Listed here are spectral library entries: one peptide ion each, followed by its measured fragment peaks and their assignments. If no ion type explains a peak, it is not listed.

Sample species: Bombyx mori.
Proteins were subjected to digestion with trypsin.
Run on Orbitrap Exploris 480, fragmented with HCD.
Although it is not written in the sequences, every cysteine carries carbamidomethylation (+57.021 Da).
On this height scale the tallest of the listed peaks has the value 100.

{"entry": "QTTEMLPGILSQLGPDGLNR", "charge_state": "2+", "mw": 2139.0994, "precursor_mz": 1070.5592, "msms": [[175.12, 7, "y1+"], [212.10, 4, "b2-H2O+"], [213.09, 3, "b2-NH3+"], [230.11, 7, "b2+"], [231.10, 5, "TE internal"], [268.17, 3, "LPG internal"], [314.14, 4, "b3-NH3+"], [332.15, 4, "TTE internal"], [362.14, 6, "TEM internal"], [442.19, 6, "b4-H2O+"], [443.18, 17, "b4-NH3+"], [459.27, 23, "y4+"], [460.20, 9, "b4+"], [463.19, 3, "TTEM internal"], [573.23, 8, "b5-H2O+"], [574.22, 5, "b5-NH3+"], [591.25, 8, "b5+"], [671.35, 5, "y6+"], [686.32, 8, "b6-H2O+"], [704.33, 4, "b6+"], [718.90, 5, "y14++"], [728.37, 14, "y7+"], [841.46, 6, "y8+"], [969.52, 3, "y9+"], [1056.55, 11, "y10+"], [1061.56, 3, "parent-H2O++"], [1169.63, 15, "y11+"], [1339.74, 6, "y13+"], [1419.77, 5, "y14-NH3+"], [1436.79, 100, "y14+"], [1549.87, 11, "y15+"], [1680.92, 4, "y16+"]]}
Match confidence: 99%

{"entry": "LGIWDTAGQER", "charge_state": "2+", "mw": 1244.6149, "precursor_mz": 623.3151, "msms": [[143.12, 12, "a2+"], [159.09, 62, "imm. W"], [171.11, 18, "b2+"], [175.12, 25, "y1+"], [284.20, 8, "b3+"], [302.11, 8, "WD internal"], [473.21, 11, "y8-NH3++"], [489.24, 24, "y4+"], [560.28, 29, "y5+"], [661.33, 64, "y6+"], [776.36, 90, "y7+"], [945.41, 7, "y8-NH3+"], [962.44, 100, "y8+"], [1132.54, 21, "y10+"]]}
Match confidence: 99%

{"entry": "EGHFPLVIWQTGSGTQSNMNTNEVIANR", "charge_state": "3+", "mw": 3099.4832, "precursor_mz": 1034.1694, "msms": [[289.16, 32, "y2+"], [306.12, 11, "b3-H2O+"], [310.21, 13, "PLV internal"], [315.15, 18, "WQ internal"], [324.13, 62, "b3+"], [360.20, 100, "y3+"], [443.20, 21, "a4+"], [453.19, 15, "b4-H2O+"], [471.20, 54, "b4+"], [473.28, 81, "y4+"], [572.35, 34, "y5+"], [663.33, 12, "b6-H2O+"], [681.34, 21, "b6+"], [701.40, 17, "y6+"], [752.41, 13, "a7+"], [762.39, 24, "b7-H2O+"], [780.41, 69, "b7+"], [815.44, 34, "y7+"], [875.48, 16, "b8-H2O+"], [893.49, 89, "b8+"], [916.49, 41, "y8+"], [1013.51, 17, "y9-NH3+"], [1030.53, 72, "y9+"], [1079.57, 27, "b9+"], [1161.57, 40, "y10+"], [1207.62, 23, "b10+"], [1275.62, 38, "y11+"], [1345.62, 15, "y12-NH3+"], [1362.65, 67, "y12+"], [1473.68, 11, "y13-NH3+"], [1490.71, 24, "y13+"], [1648.77, 12, "y15+"], [1893.89, 14, "y18+"]]}
Match confidence: 99%